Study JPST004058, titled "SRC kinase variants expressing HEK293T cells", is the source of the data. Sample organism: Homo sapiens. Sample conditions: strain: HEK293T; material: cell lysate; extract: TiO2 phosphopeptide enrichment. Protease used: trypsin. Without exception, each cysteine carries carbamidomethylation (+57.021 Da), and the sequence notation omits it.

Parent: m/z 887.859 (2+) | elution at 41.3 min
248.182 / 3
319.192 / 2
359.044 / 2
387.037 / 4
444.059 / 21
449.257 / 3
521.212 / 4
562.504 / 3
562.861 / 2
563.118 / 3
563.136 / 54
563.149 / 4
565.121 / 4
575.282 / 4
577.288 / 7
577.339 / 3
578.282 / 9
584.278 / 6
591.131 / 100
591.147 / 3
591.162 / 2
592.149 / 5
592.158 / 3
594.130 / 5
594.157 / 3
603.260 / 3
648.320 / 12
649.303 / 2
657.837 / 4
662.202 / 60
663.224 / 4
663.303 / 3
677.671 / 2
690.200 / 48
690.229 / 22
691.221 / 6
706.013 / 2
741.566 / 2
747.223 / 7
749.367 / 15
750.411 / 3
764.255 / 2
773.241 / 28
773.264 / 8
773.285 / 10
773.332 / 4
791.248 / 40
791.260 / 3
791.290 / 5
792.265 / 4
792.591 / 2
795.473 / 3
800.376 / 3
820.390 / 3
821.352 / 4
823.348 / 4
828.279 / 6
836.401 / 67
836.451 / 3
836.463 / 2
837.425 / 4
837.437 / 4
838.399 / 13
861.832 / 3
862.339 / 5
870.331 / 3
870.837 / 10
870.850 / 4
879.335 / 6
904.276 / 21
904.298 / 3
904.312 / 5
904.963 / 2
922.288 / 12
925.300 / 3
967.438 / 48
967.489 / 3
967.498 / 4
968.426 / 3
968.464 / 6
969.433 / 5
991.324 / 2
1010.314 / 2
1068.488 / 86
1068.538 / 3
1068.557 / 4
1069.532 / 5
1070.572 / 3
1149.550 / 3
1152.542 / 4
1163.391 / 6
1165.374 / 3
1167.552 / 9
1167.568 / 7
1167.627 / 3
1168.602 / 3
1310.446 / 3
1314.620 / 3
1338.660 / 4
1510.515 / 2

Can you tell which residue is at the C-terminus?
Lysine (K).

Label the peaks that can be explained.
575.282 [y11-H2O++], 577.288 [y5], 584.278 [y11++], 648.320 [y6], 649.303 [y12-NH3++], 749.367 [y7], 836.401 [y8], 879.335 [precursor-NH3++], 967.438 [y9], 1068.488 [y10], 1149.550 [y11-H2O], 1167.552 [y11], 1314.620 [y12]

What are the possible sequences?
{"CY[+79.9663]GFVTMSTAEEATK": "almost certain"}

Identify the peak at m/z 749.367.
The ion observed at m/z 749.367 is y7. It represents the last 7 residues (TAEEATK), charge 1+.